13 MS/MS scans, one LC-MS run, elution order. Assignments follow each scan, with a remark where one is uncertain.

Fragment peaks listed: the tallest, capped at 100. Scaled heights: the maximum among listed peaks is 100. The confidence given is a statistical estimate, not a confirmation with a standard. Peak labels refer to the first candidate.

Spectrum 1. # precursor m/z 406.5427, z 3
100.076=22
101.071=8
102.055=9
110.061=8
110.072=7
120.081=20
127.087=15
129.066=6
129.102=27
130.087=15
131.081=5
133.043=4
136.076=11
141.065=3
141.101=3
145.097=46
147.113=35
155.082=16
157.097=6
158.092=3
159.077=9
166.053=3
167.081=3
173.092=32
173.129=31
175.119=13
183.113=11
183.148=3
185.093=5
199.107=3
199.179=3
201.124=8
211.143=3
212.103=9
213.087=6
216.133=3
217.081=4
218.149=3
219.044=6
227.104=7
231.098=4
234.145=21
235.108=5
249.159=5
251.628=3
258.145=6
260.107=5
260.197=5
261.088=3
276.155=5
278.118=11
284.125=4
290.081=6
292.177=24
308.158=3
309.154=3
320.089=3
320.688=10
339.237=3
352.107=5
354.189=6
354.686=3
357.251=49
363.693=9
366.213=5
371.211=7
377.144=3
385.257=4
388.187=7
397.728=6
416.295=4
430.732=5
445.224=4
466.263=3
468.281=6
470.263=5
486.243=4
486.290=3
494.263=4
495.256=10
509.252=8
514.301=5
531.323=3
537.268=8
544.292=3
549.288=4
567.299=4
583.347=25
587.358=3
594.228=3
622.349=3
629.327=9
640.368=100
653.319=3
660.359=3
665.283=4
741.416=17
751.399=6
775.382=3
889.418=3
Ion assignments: y1 (147.113), y3 (416.295), y4 (531.323), y5 (660.359), y6 (775.382), y7^2 (445.224), y9^2 (509.252), b2 (201.124), b3 (258.145), y1-H2O (129.102), y1-NH3 (130.087), y4-NH3 (514.301), b2-H2O (183.113), a2 (173.129), E immonium (102.055)
Peptide call: SLGANDEDIRK [very likely, 90%]

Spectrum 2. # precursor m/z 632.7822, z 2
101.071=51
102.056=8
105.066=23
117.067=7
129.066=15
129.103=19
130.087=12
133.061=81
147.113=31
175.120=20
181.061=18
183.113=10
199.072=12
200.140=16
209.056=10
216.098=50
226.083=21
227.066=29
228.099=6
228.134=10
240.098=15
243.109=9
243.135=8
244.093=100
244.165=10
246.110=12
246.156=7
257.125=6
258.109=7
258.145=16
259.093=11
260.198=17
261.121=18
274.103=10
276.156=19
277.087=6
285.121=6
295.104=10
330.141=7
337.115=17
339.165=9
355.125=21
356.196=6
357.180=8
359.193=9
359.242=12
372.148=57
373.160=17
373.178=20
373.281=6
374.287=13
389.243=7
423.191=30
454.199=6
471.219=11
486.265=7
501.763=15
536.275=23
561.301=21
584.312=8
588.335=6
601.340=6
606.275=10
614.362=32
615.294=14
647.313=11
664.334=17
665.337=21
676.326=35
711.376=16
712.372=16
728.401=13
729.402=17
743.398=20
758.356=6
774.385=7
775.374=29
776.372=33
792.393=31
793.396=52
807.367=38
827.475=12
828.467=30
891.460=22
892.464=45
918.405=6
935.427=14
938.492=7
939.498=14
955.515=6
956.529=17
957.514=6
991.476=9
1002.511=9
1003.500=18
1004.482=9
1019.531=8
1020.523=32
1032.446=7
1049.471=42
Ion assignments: y1 (175.120), y2 (246.156), y3 (359.242), y5 (561.301), y6 (676.326), y7 (807.367), y8 (935.427), y9 (1049.471), b2 (216.098), b3 (330.141), y8-NH3 (918.405), y9-NH3 (1032.446), b2-NH3 (199.072), Q immonium (101.071)
Peptide call: SQNQMN(+0.98)SDIAR [very likely, 90%]

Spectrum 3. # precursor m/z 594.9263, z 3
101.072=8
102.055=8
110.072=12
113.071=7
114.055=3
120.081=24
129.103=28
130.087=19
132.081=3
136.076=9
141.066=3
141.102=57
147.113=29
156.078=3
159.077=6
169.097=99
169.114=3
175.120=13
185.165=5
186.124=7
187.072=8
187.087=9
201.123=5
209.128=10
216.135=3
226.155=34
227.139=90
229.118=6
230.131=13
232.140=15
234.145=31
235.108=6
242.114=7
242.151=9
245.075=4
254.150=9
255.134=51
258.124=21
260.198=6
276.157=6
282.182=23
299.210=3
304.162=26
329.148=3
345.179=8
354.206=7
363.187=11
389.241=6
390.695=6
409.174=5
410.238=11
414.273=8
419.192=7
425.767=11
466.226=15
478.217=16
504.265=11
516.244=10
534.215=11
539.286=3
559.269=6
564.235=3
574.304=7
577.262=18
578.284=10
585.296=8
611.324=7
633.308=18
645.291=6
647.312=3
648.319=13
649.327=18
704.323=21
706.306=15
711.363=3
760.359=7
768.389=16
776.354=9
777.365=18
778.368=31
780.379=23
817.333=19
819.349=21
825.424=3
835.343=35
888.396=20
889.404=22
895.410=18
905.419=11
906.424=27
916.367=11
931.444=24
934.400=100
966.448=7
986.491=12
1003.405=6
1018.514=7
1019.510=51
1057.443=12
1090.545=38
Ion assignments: y1 (147.113), y2 (276.157), y3 (389.241), y4 (504.265), y5 (633.308), y6 (780.379), y6^2 (390.695), y7 (895.410), y8 (966.448), b5 (516.244), b6 (645.291), b8 (817.333), b8^2 (409.174), b10 (1003.405), y1-H2O (129.103), y1-NH3 (130.087), E immonium (102.055), F immonium (120.081)
Peptide call: GSK(+57.02)GEEGDADFEDLEK [long shot, 30%]

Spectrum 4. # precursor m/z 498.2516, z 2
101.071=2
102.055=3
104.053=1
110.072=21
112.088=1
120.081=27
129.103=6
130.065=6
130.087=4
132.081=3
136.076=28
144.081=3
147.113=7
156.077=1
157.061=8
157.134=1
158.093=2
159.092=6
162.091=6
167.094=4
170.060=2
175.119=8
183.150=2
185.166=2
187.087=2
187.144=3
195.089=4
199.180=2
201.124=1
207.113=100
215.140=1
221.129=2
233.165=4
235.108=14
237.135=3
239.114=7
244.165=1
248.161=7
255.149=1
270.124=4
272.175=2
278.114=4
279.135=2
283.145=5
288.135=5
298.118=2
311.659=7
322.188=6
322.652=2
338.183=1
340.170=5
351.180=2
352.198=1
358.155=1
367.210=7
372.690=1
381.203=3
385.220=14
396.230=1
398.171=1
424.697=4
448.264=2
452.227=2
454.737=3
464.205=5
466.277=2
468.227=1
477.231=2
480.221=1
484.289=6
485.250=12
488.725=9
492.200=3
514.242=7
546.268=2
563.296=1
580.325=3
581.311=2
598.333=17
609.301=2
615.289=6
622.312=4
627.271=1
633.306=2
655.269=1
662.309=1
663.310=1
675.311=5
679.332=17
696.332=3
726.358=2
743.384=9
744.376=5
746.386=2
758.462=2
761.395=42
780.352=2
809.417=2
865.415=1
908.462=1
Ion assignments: y1 (147.113), y2 (248.161), y3 (385.220), y4 (484.289), y5 (598.333), y6 (761.395), y6^2 (381.203), y7 (908.462), y7^2 (454.737), b2 (235.108), b3 (398.171), y1-H2O (129.103), y1-NH3 (130.087), y3-H2O (367.210), y4-H2O (466.277), y5-H2O (580.325), y5-NH3 (581.311), y6-H2O (743.384), y6-NH3 (744.376), y6-NH3^2 (372.690), a2 (207.113), int(VH) (237.135), int(HT) (239.114), int(YN) (278.114), int(VHT) (338.183), int(NVH) (351.180), int(NVHT) (452.227), int(YNVH) (514.242), H immonium (110.072), F immonium (120.081), Y immonium (136.076)
Peptide call: SFYNVHTK [near certain, 99%]

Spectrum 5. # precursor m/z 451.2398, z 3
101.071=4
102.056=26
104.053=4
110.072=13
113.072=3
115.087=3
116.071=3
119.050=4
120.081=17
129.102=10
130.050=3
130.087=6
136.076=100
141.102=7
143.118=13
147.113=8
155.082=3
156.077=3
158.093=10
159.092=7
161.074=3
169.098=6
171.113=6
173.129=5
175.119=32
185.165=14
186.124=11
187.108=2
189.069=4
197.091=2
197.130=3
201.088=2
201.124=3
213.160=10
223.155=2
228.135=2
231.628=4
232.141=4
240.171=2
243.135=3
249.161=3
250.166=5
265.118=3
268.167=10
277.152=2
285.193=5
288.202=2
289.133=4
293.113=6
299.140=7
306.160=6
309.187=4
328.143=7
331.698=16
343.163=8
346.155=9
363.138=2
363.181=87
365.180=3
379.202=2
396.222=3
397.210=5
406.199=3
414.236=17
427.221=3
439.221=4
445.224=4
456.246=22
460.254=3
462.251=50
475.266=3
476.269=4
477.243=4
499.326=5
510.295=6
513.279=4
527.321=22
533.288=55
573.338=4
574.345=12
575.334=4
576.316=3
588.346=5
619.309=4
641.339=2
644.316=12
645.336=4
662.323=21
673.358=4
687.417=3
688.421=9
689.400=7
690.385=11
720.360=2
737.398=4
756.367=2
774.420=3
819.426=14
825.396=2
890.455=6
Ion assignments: y1 (175.119), y2 (306.160), y3 (363.181), y4 (462.251), y4^2 (231.628), y5 (533.288), y7 (825.396), b2 (285.193), b3 (414.236), b4 (527.321), b5 (690.385), b6 (819.426), b7 (890.455), y1-NH3 (158.093), y2-NH3 (289.133), y3-NH3 (346.155), y4-NH3 (445.224), y6-H2O (644.316), b2-NH3 (268.167), b3-H2O (396.222), b3-NH3 (397.210), b4-NH3 (510.295), b5-NH3 (673.358), a4 (499.326), int(AV-CO) (143.118), int(GM-CO) (161.074), int(AV) (171.113), int(GM) (189.069), int(EA) (201.088), int(AVG) (228.135), int(EL) (243.135), int(YE-CO) (265.118), int(YE) (293.113), int(ELY) (406.199), E immonium (102.056), M immonium (104.053), Y immonium (136.076)
Peptide call: VK(+57.02)ELYEAVGMR [toss-up, 50%]; (+57.02)-VKELYEAVGMR [long shot, 25%]
The doubt is over which residue is modified.

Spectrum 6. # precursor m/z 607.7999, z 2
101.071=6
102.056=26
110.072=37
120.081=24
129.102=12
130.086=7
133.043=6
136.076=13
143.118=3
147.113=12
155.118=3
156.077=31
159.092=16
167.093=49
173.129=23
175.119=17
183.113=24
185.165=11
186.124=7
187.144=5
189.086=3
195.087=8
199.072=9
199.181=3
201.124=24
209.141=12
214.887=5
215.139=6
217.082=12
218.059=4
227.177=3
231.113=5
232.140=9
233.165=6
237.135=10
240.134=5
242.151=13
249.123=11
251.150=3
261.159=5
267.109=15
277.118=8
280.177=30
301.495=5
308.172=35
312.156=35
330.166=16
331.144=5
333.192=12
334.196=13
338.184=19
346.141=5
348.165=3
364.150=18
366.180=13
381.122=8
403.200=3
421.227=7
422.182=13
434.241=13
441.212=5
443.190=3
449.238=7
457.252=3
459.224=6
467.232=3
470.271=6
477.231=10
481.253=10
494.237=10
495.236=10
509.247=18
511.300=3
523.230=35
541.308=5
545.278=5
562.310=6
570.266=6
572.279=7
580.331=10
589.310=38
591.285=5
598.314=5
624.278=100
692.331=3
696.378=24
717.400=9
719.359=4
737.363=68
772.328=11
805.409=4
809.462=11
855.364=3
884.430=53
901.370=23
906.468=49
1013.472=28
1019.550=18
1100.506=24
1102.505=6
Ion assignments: y1 (175.119), y3 (422.182), y4 (523.230), y5 (624.278), y6 (737.363), y7 (884.430), y8 (1013.472), y9 (1100.506), b2 (201.124), b3 (330.166), b4 (477.231), b2-H2O (183.113), b3-H2O (312.156), b4-H2O (459.224), a2 (173.129), a4 (449.238), int(SEF-H2O) (346.141), int(SEF) (364.150), E immonium (102.056), F immonium (120.081), C(cam) immonium (133.043)
Peptide call: LSEFLTTSC(+57.02)R picked at isotope +1 [near certain, 99%]

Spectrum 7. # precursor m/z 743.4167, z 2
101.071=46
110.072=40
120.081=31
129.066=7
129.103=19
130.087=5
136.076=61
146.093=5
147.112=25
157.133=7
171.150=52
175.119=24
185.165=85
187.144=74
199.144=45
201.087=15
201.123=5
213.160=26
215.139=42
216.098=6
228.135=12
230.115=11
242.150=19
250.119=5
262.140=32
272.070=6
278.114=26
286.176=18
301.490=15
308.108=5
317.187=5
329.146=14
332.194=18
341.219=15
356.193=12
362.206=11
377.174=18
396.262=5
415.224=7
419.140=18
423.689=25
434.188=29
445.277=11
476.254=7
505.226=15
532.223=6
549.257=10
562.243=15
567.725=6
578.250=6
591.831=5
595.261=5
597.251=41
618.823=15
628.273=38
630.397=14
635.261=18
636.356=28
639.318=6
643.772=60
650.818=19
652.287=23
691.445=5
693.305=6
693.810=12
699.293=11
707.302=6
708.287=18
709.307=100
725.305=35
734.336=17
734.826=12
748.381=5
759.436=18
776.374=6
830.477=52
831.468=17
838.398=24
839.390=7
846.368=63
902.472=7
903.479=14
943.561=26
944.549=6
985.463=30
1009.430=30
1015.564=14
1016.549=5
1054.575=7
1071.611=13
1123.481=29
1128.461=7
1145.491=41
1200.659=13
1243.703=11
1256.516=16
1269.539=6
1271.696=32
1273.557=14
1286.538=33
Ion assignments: y1 (147.112), y3 (332.194), y4 (445.277), y5 (630.397), y6 (759.436), y7 (830.477), y8 (943.561), y9 (1071.611), y10 (1200.659), y11 (1271.696), y11^2 (636.356), b2 (215.139), b3 (286.176), b4 (415.224), y1-H2O (129.103), y1-NH3 (130.087), y2-NH3 (201.123), y10-H2O^2 (591.831), a2 (187.144), int(AEQ) (329.146), Q immonium (101.071)
Peptide call: TIAEQLAEK(+57.02)INAK [likely, 75%]

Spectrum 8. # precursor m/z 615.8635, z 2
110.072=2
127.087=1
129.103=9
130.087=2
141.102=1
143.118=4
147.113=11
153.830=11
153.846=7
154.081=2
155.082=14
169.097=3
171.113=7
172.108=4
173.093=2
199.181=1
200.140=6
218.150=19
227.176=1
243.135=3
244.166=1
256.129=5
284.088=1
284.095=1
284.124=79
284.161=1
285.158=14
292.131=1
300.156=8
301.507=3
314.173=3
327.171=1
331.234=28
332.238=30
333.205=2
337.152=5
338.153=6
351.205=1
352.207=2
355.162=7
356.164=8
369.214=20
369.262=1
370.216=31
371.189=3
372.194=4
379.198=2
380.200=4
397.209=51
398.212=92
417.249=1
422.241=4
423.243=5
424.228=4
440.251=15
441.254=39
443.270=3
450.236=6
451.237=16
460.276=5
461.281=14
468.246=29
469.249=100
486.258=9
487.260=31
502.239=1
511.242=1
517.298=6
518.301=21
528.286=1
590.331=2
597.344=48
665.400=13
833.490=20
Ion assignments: y1 (147.113), y2 (244.166), y7 (665.400), y7^2 (333.205), y9 (833.490), y9^2 (417.249), b2 (171.113), b3 (285.158), y1-H2O (129.103), y1-NH3 (130.087), a2 (143.118)
Peptide call: GINLPAPPGVAPK [toss-up, 50%]

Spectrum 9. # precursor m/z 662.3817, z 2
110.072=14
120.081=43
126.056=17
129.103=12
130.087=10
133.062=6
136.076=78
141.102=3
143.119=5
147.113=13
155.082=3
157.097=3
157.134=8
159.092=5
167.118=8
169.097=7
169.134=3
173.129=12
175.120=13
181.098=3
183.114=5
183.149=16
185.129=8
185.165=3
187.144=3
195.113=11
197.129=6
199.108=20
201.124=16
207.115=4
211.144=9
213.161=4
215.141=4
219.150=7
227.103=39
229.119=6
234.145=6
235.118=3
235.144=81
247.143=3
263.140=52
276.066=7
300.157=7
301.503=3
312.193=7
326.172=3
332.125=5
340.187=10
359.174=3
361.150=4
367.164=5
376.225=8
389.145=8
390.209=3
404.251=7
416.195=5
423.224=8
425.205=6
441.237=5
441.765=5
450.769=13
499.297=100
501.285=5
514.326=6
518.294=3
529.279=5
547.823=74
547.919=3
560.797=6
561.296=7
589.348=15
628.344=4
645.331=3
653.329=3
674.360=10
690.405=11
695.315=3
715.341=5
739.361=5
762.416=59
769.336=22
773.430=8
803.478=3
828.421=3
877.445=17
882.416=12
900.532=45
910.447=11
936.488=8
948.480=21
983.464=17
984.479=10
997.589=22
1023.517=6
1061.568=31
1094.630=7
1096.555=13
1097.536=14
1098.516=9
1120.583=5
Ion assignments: y1 (175.120), y5 (589.348), y6 (690.405), y7 (803.478), y8 (900.532), y8^2 (450.769), y9 (997.589), y9^2 (499.297), y10 (1094.630), y10^2 (547.823), b2 (229.119), b3 (326.172), b4 (423.224), y8-H2O^2 (441.765), a2 (201.124), int(PLT) (312.193), F immonium (120.081)
Peptide call: EVPPPLTPAVFR picked at isotope +1 [near certain, 99%]

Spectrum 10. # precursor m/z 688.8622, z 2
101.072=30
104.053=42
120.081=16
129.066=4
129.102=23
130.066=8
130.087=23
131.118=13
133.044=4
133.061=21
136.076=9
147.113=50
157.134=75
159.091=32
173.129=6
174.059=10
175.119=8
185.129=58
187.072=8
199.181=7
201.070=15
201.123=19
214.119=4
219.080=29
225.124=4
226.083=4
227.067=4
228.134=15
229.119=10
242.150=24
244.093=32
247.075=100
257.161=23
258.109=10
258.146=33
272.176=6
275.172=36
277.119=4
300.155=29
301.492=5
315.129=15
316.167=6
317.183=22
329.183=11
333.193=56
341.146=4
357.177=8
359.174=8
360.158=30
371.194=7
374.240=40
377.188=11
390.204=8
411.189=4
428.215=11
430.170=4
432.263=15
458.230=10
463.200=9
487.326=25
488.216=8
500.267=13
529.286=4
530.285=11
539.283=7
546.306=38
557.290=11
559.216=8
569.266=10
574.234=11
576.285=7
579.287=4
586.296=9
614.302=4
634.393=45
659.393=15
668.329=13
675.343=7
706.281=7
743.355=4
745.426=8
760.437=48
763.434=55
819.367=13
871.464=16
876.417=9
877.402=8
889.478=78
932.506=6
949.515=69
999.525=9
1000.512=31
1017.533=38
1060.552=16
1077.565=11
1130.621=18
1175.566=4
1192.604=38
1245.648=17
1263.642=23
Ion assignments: y1 (147.113), y2 (275.172), y3 (374.240), y4 (487.326), y5 (634.393), y6 (763.434), y7 (949.515), y8 (1077.565), y8^2 (539.283), y9 (1192.604), y10 (1263.642), b2 (185.129), b3 (300.155), b4 (428.215), b5 (614.302), y1-H2O (129.102), y1-NH3 (130.087), y2-H2O (257.161), y2-NH3 (258.146), y6-H2O (745.426), y8-NH3 (1060.552), y8-H2O^2 (530.285), y9-NH3 (1175.566), b4-NH3 (411.189), a2 (157.134), a5 (586.296), int(ADQ) (315.129), int(EFL) (390.204), int(DQW) (430.170), int(WEF) (463.200), int(DQWE) (559.216), int(WEFL) (576.285), Q immonium (101.072), F immonium (120.081), W immonium (159.091)
Peptide call: LADQWEFLVQK [near certain, 99%]

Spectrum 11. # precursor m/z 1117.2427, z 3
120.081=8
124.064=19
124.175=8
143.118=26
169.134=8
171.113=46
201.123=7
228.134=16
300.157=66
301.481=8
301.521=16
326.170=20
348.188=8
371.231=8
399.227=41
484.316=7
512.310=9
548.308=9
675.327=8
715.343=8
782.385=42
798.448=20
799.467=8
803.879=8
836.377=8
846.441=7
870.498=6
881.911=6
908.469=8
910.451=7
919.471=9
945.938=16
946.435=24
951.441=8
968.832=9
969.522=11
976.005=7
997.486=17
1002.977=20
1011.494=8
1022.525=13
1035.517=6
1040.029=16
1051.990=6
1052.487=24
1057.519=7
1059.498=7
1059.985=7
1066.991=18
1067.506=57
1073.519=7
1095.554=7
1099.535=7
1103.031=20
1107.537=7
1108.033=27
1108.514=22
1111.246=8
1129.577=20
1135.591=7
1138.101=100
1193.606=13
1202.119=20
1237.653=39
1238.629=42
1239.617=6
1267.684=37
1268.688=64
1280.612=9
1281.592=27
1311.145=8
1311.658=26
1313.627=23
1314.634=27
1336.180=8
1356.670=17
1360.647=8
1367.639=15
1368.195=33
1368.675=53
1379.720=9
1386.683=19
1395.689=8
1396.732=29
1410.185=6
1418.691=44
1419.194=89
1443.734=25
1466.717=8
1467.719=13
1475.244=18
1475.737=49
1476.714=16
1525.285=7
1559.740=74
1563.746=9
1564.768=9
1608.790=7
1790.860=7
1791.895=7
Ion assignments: y3 (348.188), y5 (548.308), y9 (908.469), y10 (1022.525), y11 (1135.591), y19^2 (1040.029), y21^2 (1138.101), y22^2 (1202.119), y23^2 (1237.653), y24^2 (1311.145), y25^2 (1368.195), y26^2 (1418.691), y27^2 (1475.244), b2 (171.113), b3 (300.157), b4 (399.227), b5 (512.310), b10 (1073.519), y17-NH3^2 (910.451), y21-NH3^2 (1129.577), y22-NH3^2 (1193.606), y25-CH4SO^2 (1336.180), y26-NH3^2 (1410.185), y27-NH3^2 (1466.717), a2 (143.118), a4 (371.231), a5 (484.316), int(PVE) (326.170), y24^2 M+1 (1311.658), y26^2 M+1 (1419.194), y27^2 M+1 (1475.737)
Peptide call: GIEVLTNM(+15.99)AQPVELSDRETLLNSATTSLNSK picked at isotope +2 [likely, 80%]; GIEVLTN(+0.98)M(+15.99)AQPVELSDRETLLNSATTSLNSK picked at isotope +1 [long shot, 15%]
The extra dalton could be deamidation or an isotope peak.

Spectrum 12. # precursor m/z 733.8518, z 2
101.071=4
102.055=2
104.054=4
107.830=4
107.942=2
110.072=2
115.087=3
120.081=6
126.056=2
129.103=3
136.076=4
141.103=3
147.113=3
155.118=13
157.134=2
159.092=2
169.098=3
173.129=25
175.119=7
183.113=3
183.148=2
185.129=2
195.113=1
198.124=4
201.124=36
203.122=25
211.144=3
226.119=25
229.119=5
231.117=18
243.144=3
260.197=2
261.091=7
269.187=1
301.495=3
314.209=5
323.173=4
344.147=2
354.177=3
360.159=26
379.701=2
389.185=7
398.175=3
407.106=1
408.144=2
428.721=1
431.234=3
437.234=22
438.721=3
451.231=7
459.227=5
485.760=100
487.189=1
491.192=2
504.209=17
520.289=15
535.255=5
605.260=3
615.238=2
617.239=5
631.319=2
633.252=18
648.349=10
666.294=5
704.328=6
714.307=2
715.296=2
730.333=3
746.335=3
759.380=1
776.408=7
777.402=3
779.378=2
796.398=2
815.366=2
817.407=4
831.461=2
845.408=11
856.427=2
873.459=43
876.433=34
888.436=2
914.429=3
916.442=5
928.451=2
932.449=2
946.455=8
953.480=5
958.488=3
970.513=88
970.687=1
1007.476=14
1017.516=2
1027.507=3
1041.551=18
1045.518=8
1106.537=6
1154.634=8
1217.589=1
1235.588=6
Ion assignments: y1 (147.113), y2 (260.197), y4 (535.255), y5 (666.294), y6 (779.378), y7 (876.433), y7^2 (438.721), y8 (1007.476), y9 (1106.537), y10 (1235.588), b2 (231.117), b3 (360.159), b4 (459.227), y1-H2O (129.103), y10-H2O (1217.589), a2 (203.122), a4 (431.234), E immonium (102.055), M immonium (104.054)
Peptide call: VMEVMPLMC(+57.02)DLK picked at isotope +1 [near certain, 99%]

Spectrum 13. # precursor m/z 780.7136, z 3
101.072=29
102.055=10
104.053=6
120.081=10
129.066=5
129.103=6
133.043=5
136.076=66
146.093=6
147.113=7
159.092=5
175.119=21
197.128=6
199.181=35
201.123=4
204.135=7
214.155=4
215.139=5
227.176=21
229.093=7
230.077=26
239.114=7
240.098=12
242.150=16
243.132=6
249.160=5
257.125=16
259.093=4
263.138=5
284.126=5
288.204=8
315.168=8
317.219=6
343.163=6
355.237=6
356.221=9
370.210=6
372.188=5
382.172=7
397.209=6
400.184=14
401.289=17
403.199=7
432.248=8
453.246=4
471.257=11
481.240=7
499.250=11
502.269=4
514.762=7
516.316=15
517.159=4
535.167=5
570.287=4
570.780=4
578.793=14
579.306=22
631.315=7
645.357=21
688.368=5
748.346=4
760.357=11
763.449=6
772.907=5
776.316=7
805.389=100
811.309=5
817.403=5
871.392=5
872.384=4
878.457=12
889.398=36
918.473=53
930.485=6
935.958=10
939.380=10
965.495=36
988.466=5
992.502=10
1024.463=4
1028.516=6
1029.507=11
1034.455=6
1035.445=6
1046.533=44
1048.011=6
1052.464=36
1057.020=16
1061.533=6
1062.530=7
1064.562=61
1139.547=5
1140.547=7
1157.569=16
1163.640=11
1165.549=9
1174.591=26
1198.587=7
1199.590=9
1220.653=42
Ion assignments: y1 (175.119), y2 (288.204), y3 (401.289), y4 (516.316), y5 (645.357), y6 (805.389), y6^2 (403.199), y7 (918.473), y8 (1046.533), y9 (1174.591), b2 (227.176), b3 (355.237), b4 (502.269), b5 (631.315), b6 (760.357), b7 (889.398), b8 (1052.464), b9 (1165.549), y8-H2O (1028.516), y8-NH3 (1029.507), y8-H2O^2 (514.762), y9-NH3 (1157.569), y9-H2O^2 (578.793), b7-H2O (871.392), b8-CH4SO (988.466), b8-H2O (1034.455), b8-NH3 (1035.445), a2 (199.181), a8 (1024.463), int(LQ-CO) (214.155), int(LQ) (242.150), int(QQ) (257.125), int(EE) (259.093), int(IQQ) (370.210), Q immonium (101.072), E immonium (102.055), M immonium (104.053), C(cam) immonium (133.043), Y immonium (136.076)
Peptide call: ILQM(+15.99)EEEYIQQIC(+57.02)EDLLR picked at isotope +1 [near certain, 99%]

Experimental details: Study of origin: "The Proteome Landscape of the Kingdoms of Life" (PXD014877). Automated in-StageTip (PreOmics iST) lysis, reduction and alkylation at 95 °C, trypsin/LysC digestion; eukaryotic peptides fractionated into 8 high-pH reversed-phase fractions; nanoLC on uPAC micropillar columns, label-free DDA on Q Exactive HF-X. The sample: organism: Gallus gallus; fraction: high-pH fraction 7. The enzyme used for digestion was trypsin. Fragmentation was carried out by HCD.